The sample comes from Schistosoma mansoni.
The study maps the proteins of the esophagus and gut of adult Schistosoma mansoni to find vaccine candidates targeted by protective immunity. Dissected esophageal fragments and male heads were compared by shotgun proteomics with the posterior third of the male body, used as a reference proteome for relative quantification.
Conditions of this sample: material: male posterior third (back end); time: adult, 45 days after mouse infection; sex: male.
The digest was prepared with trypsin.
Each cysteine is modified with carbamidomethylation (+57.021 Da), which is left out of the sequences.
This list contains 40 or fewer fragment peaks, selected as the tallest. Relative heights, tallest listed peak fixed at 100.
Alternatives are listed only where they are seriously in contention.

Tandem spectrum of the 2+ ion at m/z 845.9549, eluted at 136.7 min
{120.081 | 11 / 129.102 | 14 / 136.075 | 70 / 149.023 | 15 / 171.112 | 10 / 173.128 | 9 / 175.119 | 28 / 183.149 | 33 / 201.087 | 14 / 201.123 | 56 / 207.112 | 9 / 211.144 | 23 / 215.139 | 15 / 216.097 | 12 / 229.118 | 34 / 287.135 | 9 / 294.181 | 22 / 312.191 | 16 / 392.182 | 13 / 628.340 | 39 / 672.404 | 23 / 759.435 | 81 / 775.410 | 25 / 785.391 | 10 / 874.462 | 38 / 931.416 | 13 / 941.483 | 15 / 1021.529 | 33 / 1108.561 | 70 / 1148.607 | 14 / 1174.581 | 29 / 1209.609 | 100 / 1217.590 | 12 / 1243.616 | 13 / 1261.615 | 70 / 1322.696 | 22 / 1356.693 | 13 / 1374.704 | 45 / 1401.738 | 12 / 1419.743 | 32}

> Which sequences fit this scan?
- LGTPLTSFDSPVSLTR [0.99]

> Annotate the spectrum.
- y11, 1209.609
- y7, 759.435
- y10, 1108.561
- int. SL, 201.123
- y8, 874.462
- y9, 1021.529
- int. PL-CO, 183.149
- y13, 1419.743
- y1, 175.119
- y6, 672.404
- int. PL, 211.144
- int. TPL-H2O, 294.181
- y12, 1322.696
- int. TPL, 312.191
- int. LT, 215.139
- y13-H2O, 1401.738
- F immonium, 120.081
- b2, 171.112
- int. SL-CO, 173.128